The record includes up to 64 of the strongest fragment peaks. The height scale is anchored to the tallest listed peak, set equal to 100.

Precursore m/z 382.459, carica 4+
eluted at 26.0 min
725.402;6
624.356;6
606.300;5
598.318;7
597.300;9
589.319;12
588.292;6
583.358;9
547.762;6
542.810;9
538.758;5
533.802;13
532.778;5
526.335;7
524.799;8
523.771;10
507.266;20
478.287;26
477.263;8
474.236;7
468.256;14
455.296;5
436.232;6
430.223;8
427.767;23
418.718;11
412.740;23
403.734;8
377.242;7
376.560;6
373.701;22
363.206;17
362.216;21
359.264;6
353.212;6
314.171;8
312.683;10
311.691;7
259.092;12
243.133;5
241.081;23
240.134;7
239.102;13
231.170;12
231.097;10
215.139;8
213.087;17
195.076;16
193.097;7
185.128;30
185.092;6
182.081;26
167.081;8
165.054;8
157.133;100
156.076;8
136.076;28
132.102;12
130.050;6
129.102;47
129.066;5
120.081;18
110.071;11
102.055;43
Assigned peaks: 132.102 [y1] | 231.170 [y2] | 359.264 [y3] | 377.242 [y6++] | 427.767 [y7++] | 478.287 [y8++] | 542.810 [y9++] | 185.128 [b2] | 314.171 [b3] | 533.802 [y9-H2O++] | 598.318 [y10-H2O++] | 157.133 [a2] | 102.055 [E immonium] | 110.071 [H immonium]
Potential peptides:
1. AIEEETTTRHKVL [0.99]
Modified residues: none; Formula: C65H111N19O23; Calculated monoisotopic mass: 1525.8100 Da; Intensity explained: 35%; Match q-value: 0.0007; Protein match: Serine/threonine-protein kinase TBK1 (TBK1, Q9UHD2); Residues: 72-84; Taxon: Homo sapiens

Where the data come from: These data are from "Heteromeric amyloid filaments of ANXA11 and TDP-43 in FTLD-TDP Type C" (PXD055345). Taxonomy: Homo sapiens. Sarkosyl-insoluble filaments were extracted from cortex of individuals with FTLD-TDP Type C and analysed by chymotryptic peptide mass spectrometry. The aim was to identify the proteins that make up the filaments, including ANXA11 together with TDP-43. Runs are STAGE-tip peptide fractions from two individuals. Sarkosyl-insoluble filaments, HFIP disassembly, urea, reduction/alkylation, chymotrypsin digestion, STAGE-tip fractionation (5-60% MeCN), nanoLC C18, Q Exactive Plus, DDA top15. Experimental condition: material: prefrontal cortex, sarkosyl-insoluble filament extract; clinical group: FTLD-TDP type C; extract: sarkosyl-insoluble, chymotrypsin digest; fraction: 1. Protease used: chymotrypsin. Acquired on Q Exactive Plus with HCD.